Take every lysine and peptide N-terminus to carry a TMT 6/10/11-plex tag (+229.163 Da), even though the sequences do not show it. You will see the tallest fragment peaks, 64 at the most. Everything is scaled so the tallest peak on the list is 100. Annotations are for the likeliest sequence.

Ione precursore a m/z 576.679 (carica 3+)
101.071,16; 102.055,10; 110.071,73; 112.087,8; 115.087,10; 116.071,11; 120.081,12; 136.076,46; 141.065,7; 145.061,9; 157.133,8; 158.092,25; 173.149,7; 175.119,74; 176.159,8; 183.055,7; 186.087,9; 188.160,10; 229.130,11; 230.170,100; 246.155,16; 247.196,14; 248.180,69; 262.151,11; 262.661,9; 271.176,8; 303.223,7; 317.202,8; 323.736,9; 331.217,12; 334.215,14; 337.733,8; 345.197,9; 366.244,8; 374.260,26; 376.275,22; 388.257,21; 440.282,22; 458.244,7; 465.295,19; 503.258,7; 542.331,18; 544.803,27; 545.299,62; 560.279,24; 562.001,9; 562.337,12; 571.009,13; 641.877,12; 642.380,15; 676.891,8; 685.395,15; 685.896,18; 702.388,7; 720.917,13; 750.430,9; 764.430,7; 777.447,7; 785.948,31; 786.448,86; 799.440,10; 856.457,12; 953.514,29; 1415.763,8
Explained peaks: 101.07 [imm. Q] | 112.09 [imm. R-NH3] | 158.09 [y1-NH3] | 175.12 [y1] | 230.17 [cleaved tag] | 271.18 [y2-NH3] | 317.20 [b1] | 337.73 [b2++] | 388.26 [b3++] | 465.30 [b5++] | 542.33 [b7++] | 641.88 [b9++] | 642.38 [b9++ iso1] | 685.40 [b10++] | 685.90 [b10++ iso1] | 702.39 [y7] | 720.92 [b11++] | 799.44 [y8] | 856.46 [y9] | 953.51 [y10]
Candidate: SKTPGPGAQSALR - high, 99%
Elemental formula: C69[13C]8H132N20[15N]2O22 | Calculated mass: 1727.0096 Da | Matched intensity: 35% | Bonds covered: 11 of 12 | Protein match: 40S ribosomal protein S11 (PF3D7_0516200, A0A5K1K925) | Residues: 105-117 | Taxon: Plasmodium falciparum | Neutral mass: 1727.015 Da

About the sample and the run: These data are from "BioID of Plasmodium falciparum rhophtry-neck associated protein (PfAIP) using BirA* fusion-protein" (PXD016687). The sample under study is from Plasmodium falciparum. Experimental condition: material: schizont-infected erythrocytes; genotype: PfAIP-2xFKBP-GFP with mCherry-FRB-BirA* ligase; extract: streptavidin enrichment of biotinylated proteins; method: TMT labelling, nanoLC-MS/MS Q Exactive Plus, positive DDA; mixed samples: rapalog-treated and untreated. Digestion protease: trypsin.